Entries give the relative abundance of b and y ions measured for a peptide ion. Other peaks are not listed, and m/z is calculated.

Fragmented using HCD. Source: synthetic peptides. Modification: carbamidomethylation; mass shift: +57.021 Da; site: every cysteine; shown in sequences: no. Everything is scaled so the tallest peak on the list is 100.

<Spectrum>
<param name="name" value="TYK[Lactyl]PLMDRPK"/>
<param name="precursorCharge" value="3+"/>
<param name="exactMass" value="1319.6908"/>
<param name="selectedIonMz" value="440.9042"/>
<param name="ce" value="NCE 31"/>
<ms2>
<ion mz="147.113" intensity="41" assignment="y1"/>
<ion mz="200.637" intensity="5" assignment="y3^2"/>
<ion mz="244.166" intensity="12" assignment="y2"/>
<ion mz="265.118" intensity="11" assignment="b2"/>
<ion mz="323.671" intensity="9" assignment="y5^2"/>
<ion mz="338.189" intensity="2" assignment="b5^2"/>
<ion mz="380.213" intensity="12" assignment="y6^2"/>
<ion mz="400.267" intensity="9" assignment="y3"/>
<ion mz="428.739" intensity="61" assignment="y7^2"/>
<ion mz="465.234" intensity="28" assignment="b3"/>
<ion mz="515.294" intensity="36" assignment="y4"/>
<ion mz="528.797" intensity="100" assignment="y8^2"/>
<ion mz="562.287" intensity="25" assignment="b4"/>
<ion mz="646.334" intensity="76" assignment="y5"/>
<ion mz="675.371" intensity="4" assignment="b5"/>
<ion mz="759.418" intensity="20" assignment="y6"/>
<ion mz="856.471" intensity="56" assignment="y7"/>
</ms2>
</Spectrum>

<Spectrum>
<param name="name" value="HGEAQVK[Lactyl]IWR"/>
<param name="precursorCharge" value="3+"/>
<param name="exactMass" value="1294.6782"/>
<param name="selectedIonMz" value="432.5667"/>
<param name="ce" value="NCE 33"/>
<ms2>
<ion mz="175.119" intensity="50" assignment="y1"/>
<ion mz="195.088" intensity="24" assignment="b2"/>
<ion mz="198.087" intensity="2" assignment="b4^2"/>
<ion mz="237.645" intensity="1" assignment="y3^2"/>
<ion mz="262.117" intensity="1" assignment="b5^2"/>
<ion mz="324.130" intensity="35" assignment="b3"/>
<ion mz="337.703" intensity="3" assignment="y4^2"/>
<ion mz="361.198" intensity="64" assignment="y2"/>
<ion mz="387.237" intensity="1" assignment="y5^2"/>
<ion mz="395.167" intensity="46" assignment="b4"/>
<ion mz="451.266" intensity="2" assignment="y6^2"/>
<ion mz="474.282" intensity="100" assignment="y3"/>
<ion mz="523.226" intensity="59" assignment="b5"/>
<ion mz="622.294" intensity="43" assignment="b6"/>
<ion mz="674.398" intensity="78" assignment="y4"/>
<ion mz="773.467" intensity="26" assignment="y5"/>
<ion mz="822.410" intensity="5" assignment="b7"/>
<ion mz="972.562" intensity="1" assignment="y7"/>
</ms2>
</Spectrum>

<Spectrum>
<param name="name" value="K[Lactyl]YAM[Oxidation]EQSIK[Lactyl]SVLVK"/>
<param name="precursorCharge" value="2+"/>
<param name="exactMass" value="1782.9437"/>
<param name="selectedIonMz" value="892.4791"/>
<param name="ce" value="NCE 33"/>
<ms2>
<ion mz="147.113" intensity="47" assignment="y1"/>
<ion mz="246.181" intensity="39" assignment="y2"/>
<ion mz="359.265" intensity="40" assignment="y3"/>
<ion mz="364.187" intensity="55" assignment="b2"/>
<ion mz="435.224" intensity="100" assignment="b3"/>
<ion mz="458.334" intensity="14" assignment="y4"/>
<ion mz="545.366" intensity="37" assignment="y5"/>
<ion mz="582.259" intensity="14" assignment="b4"/>
<ion mz="620.300" intensity="4" assignment="b9^2"/>
<ion mz="711.302" intensity="6" assignment="b5"/>
<ion mz="745.482" intensity="44" assignment="y6"/>
<ion mz="839.360" intensity="8" assignment="b6"/>
<ion mz="858.566" intensity="18" assignment="y7"/>
<ion mz="926.392" intensity="7" assignment="b7"/>
<ion mz="945.598" intensity="51" assignment="y8"/>
<ion mz="1039.476" intensity="12" assignment="b8"/>
<ion mz="1073.656" intensity="25" assignment="y9"/>
<ion mz="1202.699" intensity="42" assignment="y10"/>
<ion mz="1349.734" intensity="14" assignment="y11"/>
<ion mz="1420.772" intensity="31" assignment="y12"/>
<ion mz="1583.835" intensity="4" assignment="y13"/>
</ms2>
</Spectrum>

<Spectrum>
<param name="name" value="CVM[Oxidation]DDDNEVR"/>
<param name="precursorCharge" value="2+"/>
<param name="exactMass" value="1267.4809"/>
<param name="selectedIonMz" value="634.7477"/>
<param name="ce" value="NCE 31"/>
<ms2>
<ion mz="175.119" intensity="100" assignment="y1"/>
<ion mz="274.187" intensity="32" assignment="y2"/>
<ion mz="403.230" intensity="8" assignment="y3"/>
<ion mz="505.198" intensity="27" assignment="y8^2"/>
<ion mz="517.273" intensity="24" assignment="y4"/>
<ion mz="554.732" intensity="6" assignment="y9^2"/>
<ion mz="632.300" intensity="34" assignment="y5"/>
<ion mz="747.327" intensity="29" assignment="y6"/>
<ion mz="862.354" intensity="42" assignment="y7"/>
<ion mz="1009.389" intensity="65" assignment="y8"/>
</ms2>
</Spectrum>

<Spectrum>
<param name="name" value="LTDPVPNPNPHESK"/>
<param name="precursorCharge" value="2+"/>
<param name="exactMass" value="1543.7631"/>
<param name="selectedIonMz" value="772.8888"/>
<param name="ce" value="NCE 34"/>
<ms2>
<ion mz="147.113" intensity="18" assignment="y1"/>
<ion mz="215.139" intensity="9" assignment="b2"/>
<ion mz="234.145" intensity="7" assignment="y2"/>
<ion mz="330.166" intensity="7" assignment="b3"/>
<ion mz="427.219" intensity="12" assignment="b4"/>
<ion mz="510.249" intensity="22" assignment="y9^2"/>
<ion mz="526.287" intensity="6" assignment="b5"/>
<ion mz="597.299" intensity="36" assignment="y5"/>
<ion mz="665.823" intensity="5" assignment="y12^2"/>
<ion mz="711.342" intensity="5" assignment="y6"/>
<ion mz="808.395" intensity="47" assignment="y7"/>
<ion mz="922.438" intensity="7" assignment="y8"/>
<ion mz="1019.490" intensity="100" assignment="y9"/>
<ion mz="1118.559" intensity="6" assignment="y10"/>
<ion mz="1215.612" intensity="13" assignment="y11"/>
</ms2>
</Spectrum>